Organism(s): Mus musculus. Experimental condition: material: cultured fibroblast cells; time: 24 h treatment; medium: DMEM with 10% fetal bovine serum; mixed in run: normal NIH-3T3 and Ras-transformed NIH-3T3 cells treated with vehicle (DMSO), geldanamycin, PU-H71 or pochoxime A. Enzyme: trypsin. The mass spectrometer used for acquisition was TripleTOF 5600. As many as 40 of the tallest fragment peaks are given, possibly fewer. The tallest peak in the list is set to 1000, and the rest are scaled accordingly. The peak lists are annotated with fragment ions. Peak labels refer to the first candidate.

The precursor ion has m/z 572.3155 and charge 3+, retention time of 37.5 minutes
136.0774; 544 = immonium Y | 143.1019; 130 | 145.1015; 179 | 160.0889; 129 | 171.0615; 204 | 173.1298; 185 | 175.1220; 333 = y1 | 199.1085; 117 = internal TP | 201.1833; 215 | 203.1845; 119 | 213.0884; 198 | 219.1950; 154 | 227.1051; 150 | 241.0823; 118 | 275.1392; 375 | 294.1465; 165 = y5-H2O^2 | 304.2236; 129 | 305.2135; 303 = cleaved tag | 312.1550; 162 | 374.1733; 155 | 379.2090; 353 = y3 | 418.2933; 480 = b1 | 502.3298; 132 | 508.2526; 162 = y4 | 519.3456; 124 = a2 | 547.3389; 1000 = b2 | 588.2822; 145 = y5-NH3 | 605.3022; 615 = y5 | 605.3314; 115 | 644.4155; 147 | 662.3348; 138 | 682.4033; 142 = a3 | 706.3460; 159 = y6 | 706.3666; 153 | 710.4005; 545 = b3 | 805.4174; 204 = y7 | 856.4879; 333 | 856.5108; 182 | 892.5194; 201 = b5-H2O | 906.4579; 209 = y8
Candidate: (itraq8)-IEYVTVTPEGFR, 0.99
Modifications: an iTRAQ 8-plex tag on the N-terminus | Chemical formula: C72[13C]7H123N18[15N]O23 | Calculated monoisotopic mass: 1713.9244 Da | Error: +0.1 ppm | Bonds covered: 10 of 11 | Stretches of unproven order: G10-F11